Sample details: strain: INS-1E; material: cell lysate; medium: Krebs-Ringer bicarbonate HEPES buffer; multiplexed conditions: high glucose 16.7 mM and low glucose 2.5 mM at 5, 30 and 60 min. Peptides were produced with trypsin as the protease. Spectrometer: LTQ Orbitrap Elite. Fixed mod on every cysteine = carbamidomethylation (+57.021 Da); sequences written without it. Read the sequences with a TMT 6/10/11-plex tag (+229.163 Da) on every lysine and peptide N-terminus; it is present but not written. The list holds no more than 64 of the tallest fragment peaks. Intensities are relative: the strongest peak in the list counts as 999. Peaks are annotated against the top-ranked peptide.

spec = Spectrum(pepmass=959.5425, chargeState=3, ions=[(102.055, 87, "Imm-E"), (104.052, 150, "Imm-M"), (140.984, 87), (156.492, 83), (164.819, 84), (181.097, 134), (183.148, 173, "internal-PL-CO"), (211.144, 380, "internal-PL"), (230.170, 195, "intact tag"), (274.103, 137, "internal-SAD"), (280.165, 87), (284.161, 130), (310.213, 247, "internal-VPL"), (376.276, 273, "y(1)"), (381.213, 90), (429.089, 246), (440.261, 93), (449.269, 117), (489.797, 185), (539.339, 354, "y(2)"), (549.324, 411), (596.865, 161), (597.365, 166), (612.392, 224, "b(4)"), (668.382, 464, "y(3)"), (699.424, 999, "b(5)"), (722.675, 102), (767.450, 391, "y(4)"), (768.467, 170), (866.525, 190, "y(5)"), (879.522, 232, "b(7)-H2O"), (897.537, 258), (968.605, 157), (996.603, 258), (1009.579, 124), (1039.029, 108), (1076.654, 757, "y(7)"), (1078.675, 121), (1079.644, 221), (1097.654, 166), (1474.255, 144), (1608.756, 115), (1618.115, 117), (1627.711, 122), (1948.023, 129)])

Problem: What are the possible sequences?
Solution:
1) ATPLSPTVTLSMSADVPLVVEYK [99%]

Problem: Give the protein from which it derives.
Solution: Proliferating cell nuclear antigen (Pcna, P04961), residues 218 to 240.

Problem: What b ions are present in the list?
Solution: b4 and b5.

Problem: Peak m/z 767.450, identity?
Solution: Identity of m/z 767.450: y(4) - the last 4 residues (VEYK), charge 1+.